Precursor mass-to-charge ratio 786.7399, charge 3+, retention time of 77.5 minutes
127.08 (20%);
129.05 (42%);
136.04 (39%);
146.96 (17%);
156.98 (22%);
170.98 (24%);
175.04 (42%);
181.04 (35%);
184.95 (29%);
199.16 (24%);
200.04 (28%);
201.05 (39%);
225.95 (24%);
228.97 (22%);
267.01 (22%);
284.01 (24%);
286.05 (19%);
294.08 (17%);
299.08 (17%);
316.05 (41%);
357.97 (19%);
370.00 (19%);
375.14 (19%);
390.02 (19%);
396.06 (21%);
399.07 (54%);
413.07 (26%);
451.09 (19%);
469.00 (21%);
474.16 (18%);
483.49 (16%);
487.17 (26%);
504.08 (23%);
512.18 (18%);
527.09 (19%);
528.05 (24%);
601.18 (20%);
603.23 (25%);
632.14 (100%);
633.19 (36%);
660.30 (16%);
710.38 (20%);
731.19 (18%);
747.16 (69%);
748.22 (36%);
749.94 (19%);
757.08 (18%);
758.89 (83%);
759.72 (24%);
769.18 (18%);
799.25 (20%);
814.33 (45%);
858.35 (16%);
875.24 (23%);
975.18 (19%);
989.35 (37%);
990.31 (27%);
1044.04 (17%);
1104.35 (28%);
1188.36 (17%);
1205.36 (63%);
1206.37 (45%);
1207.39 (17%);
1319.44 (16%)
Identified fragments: 175.04: y1, 375.14: y3, 474.16: y4, 632.14: y6, 747.16: y7, 875.24: y8, 989.35: y9, 1104.35: y10, 1205.36: y11, 603.23: y11 2+, 710.38: y13 2+, 758.89: y14 2+, 228.97: b2, 316.05: b3, 156.98: y1-H2O, 1188.36: y11-NH3, 527.09: b5-NH3, 201.05: a2, 357.97: y3-NH3 or b7 2+, 858.35: y16 2+ or y8-NH3, 633.19: y6 M+1, 748.22: y7 M+1, 990.31: y9 M+1, 1206.37: y11 M+1
Putative IDs:
- MPSGK[Carbamyl]VAQPTITDNKDGTVTVR - 90%
Chemical formula: C98H168N30O35S; Monoisotopic mass: 2357.2009 Da; Explained intensity: 48%; Backbone bonds with an ion: 13 of 21; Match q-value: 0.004; Protein's organism: Homo sapiens; Residues the ladder does not order: M1-P2, G4-Q8, T10-I11, G17-T18, T20-V21

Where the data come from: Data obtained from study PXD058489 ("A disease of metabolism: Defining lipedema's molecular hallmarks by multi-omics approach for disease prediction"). Material from Homo sapiens was analysed. Proteins were digested with trypsin. Mass spectrometer: Orbitrap Fusion Lumos. Fragment m/z values are accurate only to about 0.5.